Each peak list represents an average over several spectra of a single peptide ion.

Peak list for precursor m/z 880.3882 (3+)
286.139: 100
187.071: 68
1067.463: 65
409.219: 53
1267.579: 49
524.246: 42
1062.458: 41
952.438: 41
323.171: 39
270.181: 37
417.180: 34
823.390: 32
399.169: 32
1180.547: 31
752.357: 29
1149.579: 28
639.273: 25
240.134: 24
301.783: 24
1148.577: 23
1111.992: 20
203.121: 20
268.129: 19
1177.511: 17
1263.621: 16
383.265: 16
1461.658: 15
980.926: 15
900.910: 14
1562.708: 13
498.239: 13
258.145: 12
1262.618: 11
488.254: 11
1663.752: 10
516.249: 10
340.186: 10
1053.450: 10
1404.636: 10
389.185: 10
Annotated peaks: 409.219 y3 +YAR; 524.246 y4 +D; 639.273 y5 +D; 752.357 y6 +L; 823.390 y7 +A; 952.438 y8 +E; 1067.463 y9 +D; 1180.547 y10 +I; 1267.579 y11 +S; 1404.636 y12 +H; 1461.658 y13 +G; 1562.708 y14 +T; 1663.752 y15 +T; 900.910 y16^2 +H; 980.926 y17^2 +C[+57.0215]; 1062.458 y18^2 +Y; 1111.992 y19^2 +V; 1177.511 y20^2 +M; 187.071 b2 +EG; 286.139 b3 +V; 417.180 b4 +M; 516.249 b5 +V; 1053.450 y18-H2O^2; 268.129 b3-H2O; 399.169 b4-H2O; 498.239 b5-H2O; 258.145 a3; 389.185 a4; 488.254 a5
Likeliest peptide: EGVMVYC[+57.0215]HTTGHSIDEALDDYAR - firm, 99%
Formula: C111H167N31O40S2; Explained intensity: 77%; Bond coverage: 19 of 22; Protein match: Starvation-sensing protein RspA (rspA, P38104); Taxon: Escherichia coli; Stretches of unproven order: E1-G2, Y21-R23

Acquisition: This one is from Escherichia coli. Precursor fragmentation: HCD.